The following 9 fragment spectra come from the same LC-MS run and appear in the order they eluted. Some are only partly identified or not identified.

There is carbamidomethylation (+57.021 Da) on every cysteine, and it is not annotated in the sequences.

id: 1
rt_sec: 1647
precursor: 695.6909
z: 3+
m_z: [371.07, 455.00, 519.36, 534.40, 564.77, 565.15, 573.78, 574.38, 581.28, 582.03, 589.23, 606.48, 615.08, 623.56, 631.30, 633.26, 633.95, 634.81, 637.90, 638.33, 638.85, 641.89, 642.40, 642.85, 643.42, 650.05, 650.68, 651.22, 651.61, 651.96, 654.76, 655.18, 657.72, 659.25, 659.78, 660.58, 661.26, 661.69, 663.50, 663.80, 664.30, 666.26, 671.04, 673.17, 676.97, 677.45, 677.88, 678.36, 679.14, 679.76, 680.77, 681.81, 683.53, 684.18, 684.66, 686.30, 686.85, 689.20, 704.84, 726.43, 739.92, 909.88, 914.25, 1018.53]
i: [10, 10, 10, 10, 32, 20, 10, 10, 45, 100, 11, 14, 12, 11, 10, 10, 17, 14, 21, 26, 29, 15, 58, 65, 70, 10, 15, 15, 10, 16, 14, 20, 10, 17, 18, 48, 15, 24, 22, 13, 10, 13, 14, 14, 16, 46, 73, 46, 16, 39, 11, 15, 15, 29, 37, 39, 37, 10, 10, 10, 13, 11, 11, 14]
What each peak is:
582.03 b10-H2O²⁺
679.76 y12²⁺
655.18 b11²⁺
683.53 b12²⁺
1018.53 y9
589.23 b5
631.30 y11²⁺
726.43 b6
573.78 y10²⁺
Assignment: LALKYHPDKNQGNEEATR isolated at M+1, probability 70%

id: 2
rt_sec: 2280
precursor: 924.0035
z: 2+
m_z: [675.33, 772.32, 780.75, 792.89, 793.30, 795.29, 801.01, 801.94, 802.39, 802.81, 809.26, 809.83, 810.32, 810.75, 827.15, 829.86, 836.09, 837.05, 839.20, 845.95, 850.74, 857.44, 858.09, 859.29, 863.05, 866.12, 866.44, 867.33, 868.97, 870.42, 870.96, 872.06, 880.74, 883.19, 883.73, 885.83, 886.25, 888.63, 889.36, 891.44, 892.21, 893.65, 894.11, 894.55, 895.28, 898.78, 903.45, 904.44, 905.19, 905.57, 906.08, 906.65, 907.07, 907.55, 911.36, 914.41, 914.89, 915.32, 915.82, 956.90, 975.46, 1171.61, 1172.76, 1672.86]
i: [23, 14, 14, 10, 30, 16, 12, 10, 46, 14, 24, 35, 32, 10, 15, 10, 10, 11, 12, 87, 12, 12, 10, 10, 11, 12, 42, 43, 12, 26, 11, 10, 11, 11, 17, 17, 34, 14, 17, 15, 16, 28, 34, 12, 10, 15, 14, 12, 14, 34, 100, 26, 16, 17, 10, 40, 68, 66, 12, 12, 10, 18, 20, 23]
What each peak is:
914.89 parent-H2O²⁺
915.32 parent-NH3²⁺
802.39 y14²⁺ or a7
675.33 y6
1171.61 b10
903.45 y8
772.32 y7-H2O
Assignment: KDVFRPSLLDAESGRR isolated at M+1, probability 70%

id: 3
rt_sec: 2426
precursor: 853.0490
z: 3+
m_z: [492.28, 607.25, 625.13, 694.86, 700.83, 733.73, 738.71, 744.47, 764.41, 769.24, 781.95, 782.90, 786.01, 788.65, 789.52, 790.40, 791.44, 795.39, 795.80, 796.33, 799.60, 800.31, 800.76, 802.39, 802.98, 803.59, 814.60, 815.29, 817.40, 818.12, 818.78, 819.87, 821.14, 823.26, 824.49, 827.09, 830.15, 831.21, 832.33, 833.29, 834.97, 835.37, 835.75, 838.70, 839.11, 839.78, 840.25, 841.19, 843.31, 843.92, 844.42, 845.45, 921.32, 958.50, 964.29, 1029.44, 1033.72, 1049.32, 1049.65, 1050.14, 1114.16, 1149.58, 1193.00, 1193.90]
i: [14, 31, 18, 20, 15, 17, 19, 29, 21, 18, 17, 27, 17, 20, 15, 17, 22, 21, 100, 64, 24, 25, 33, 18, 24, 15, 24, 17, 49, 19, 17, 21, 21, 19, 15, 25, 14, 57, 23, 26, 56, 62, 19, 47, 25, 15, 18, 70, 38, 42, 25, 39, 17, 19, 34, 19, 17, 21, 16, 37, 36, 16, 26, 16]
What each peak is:
795.80 y23³⁺
845.45 y7
1114.16 y21²⁺
964.29 y18²⁺
800.76 b17²⁺
607.25 y5
744.47 y6
1193.00 y23²⁺
958.50 y8
1029.44 y9
921.32 y17²⁺
1033.72 b21²⁺ or b11
1149.58 y22²⁺
1049.65 y20²⁺
492.28 y4
Assignment: TASAEGLSTNTGEEASAITHDETSR, carrying a sodium ion in place of a proton (+21.982 Da) at an undetermined site, probability 90%
Protein: Membrane steroid-binding protein 2 (MSBP2, Q9M2Z4)

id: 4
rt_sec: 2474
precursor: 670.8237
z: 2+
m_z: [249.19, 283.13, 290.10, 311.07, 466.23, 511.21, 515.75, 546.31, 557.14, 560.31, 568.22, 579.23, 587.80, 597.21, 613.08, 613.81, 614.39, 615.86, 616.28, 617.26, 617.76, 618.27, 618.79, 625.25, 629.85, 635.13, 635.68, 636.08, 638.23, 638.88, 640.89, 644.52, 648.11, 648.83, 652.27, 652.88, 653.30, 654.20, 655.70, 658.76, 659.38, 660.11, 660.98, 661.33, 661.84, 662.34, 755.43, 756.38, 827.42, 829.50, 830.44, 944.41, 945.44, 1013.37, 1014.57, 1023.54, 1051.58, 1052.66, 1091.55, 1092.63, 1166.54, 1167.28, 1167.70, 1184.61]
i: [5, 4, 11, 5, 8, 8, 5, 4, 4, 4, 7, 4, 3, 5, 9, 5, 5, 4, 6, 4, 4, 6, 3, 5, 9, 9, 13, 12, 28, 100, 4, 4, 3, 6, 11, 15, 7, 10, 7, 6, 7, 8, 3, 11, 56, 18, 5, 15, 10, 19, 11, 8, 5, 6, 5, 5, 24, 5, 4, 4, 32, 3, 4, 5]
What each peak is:
661.84 parent-H2O²⁺
1166.54 b9
1051.58 b8
756.38 y6-NH3
290.10 y2
827.42 y7-NH3
568.22 b4
659.38 y5-NH3
515.75 y8²⁺
1023.54 a8
1052.66 b8 13C
311.07 b2
755.43 y6-H2O
283.13 a2
Assignment: FYWAPTREDR, probability 85%
Molecular formula: C62H85N17O17 | Backbone bonds with an ion: 4 of 9

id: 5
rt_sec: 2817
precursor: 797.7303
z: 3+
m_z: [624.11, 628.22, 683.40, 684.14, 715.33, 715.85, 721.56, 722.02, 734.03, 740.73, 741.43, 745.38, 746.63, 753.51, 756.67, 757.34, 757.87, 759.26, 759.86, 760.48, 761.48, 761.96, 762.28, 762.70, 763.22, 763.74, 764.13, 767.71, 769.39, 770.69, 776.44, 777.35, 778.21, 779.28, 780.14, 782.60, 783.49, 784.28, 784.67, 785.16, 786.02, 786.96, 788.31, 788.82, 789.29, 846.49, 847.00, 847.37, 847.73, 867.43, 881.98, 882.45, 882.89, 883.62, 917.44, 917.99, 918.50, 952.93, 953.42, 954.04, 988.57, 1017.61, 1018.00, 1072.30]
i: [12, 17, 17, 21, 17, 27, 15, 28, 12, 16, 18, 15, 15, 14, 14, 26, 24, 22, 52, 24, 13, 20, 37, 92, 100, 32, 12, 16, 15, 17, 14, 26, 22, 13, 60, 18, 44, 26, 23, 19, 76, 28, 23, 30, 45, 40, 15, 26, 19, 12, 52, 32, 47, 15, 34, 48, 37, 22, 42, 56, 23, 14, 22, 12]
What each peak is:
881.98 y17²⁺
759.86 y22³⁺
953.42 y19²⁺
846.49 y16²⁺
917.44 y18²⁺
628.22 b6
745.38 y14²⁺
1017.61 y20²⁺
1072.30 b21²⁺
Assignment: IDQEAAASDGQSGVSDELQKITK isolated at M+1, probability 90%
Molecular formula: C98H164N28O41 | Backbone bonds with an ion: 8 of 22 | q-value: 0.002

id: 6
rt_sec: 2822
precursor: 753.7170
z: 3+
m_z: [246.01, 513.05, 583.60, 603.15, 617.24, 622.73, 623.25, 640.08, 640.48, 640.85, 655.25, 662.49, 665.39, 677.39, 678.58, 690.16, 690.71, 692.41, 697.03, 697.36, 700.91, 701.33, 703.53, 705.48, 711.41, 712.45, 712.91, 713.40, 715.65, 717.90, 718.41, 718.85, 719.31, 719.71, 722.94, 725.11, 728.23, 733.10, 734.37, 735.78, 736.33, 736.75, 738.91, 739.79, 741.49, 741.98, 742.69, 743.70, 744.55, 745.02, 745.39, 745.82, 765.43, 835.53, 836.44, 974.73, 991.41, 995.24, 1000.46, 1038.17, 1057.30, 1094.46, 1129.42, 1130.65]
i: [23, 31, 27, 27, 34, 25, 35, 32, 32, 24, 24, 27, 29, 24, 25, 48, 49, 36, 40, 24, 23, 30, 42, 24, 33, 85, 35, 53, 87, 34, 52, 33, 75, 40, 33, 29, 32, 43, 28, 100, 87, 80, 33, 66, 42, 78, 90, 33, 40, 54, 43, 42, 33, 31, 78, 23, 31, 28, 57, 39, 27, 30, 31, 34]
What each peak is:
712.45 b14²⁺
1000.46 b20²⁺
617.24 y6
835.53 y8
734.37 y21³⁺
603.15 y12²⁺ or b12-H2O²⁺
583.60 b11²⁺
Assignment: GKYDTDKTSGIGSLAFNAGDIK isolated at M+1, probability 35%; else NGLRRAPAVGFEDSVEEGVEK, probability 5%

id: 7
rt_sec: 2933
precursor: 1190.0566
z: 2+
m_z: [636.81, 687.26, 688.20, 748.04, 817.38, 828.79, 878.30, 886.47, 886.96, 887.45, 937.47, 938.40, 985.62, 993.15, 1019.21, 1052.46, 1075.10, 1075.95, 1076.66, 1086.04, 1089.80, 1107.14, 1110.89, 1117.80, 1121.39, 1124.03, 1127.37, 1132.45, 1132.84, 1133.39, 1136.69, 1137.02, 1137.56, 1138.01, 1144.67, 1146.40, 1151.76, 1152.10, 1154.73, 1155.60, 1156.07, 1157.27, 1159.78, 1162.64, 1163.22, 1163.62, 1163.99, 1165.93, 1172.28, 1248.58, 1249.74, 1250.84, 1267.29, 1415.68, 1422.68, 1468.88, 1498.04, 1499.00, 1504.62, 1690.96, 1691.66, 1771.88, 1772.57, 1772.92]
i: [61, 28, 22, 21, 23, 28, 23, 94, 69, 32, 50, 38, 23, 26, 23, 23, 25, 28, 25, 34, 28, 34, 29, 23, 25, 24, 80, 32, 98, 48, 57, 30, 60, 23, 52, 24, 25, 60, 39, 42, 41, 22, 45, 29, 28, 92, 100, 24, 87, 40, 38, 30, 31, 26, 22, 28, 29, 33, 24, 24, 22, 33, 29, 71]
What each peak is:
886.47 y16²⁺
937.47 y7
1248.58 y10
1249.74 y10 13C
938.40 y7 13C
1771.88 y16
687.26 y5
1089.80 y20²⁺
1151.76 y9
1052.46 y8
1691.66 b17
Assignment: LSSYGVPNGPSAPVDYSPYDHR isolated at M+1, probability 80%; else LSSYGVPN[Deamidated]GPSAPVDYSPYDHR, probability 10%

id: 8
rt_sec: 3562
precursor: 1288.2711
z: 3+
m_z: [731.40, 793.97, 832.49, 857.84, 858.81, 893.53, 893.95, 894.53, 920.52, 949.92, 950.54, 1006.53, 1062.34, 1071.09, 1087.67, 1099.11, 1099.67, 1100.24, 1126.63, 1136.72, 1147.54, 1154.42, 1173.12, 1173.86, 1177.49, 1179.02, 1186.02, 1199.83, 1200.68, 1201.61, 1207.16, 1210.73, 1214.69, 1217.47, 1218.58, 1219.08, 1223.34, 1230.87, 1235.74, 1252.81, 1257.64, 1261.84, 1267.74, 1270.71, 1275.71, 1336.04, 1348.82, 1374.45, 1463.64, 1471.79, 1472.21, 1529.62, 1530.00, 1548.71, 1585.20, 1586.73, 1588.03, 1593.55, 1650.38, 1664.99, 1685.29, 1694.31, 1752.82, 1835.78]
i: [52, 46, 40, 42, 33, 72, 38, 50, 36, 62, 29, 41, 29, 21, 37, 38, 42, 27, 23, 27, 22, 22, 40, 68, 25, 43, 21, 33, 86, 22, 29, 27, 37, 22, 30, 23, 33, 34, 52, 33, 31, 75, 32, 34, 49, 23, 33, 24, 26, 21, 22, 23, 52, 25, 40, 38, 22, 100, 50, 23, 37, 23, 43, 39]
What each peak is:
1593.55 y29²⁺
1200.68 y22²⁺
949.92 y17²⁺
731.40 y6
1530.00 y28²⁺
1650.38 y30²⁺
1752.82 b32²⁺
1006.53 y18²⁺
832.49 y7
1586.73 y14
920.52 b8
1062.34 y9 or y19-H2O²⁺
1463.64 b13
1177.49 y10
1374.45 b12-H2O
1472.21 y27²⁺
1071.09 y19²⁺
Assignment: TLMMSLQDDDQNAGTTQ[Deamidated]IIAKPTPNDDDTPFQPSR, probability 60%; else TLMMSLQDDDQNAGTTQIIAKPTPNDDDTPFQPSR isolated at M+1, probability 30%

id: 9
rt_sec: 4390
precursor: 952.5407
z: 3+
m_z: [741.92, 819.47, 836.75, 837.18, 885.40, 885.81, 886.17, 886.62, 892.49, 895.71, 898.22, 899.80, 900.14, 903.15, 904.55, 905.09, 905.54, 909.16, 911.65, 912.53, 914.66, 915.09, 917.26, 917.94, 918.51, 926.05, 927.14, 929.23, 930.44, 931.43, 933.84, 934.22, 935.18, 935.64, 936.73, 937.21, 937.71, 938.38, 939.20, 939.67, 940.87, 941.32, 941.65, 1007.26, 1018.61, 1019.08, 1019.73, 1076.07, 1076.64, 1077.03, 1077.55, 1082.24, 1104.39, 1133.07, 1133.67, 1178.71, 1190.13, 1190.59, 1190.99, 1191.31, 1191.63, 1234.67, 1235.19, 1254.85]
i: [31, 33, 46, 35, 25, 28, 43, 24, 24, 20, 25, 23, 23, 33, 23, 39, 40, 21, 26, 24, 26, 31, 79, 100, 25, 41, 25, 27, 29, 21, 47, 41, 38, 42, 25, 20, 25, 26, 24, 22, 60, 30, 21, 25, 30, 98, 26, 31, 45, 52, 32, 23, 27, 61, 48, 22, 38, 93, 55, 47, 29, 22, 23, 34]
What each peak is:
1019.08 y19²⁺
1190.59 y22²⁺
1133.07 y21²⁺
836.75 y23³⁺
819.47 b7
741.92 y14²⁺
1076.07 y20²⁺
930.44 b8-H2O
911.65 y8
904.55 y17²⁺
1234.67 b23²⁺
931.43 b8-H2O 13C
Assignment: LSFKDIDEVILVGGSTRIPAVQELVR isolated at M+1, probability 80%; else LSFKDIDEVILVGGSTRIPAVQ[Deamidated]ELVR, probability 5%

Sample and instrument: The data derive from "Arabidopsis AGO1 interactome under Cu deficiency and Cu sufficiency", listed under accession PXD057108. The sample was taken from Arabidopsis thaliana. Sample conditions: strain: Col-0; material: seedlings; time: 12 days growth; extract: Strep-Tactin affinity purification of TST-AGO1 complexes. Proteins were proteolysed with trypsin. Fragmentation was carried out by CID, with Orbitrap Fusion as the instrument. Low-resolution MS/MS; allow 0.5 m/z on fragment masses.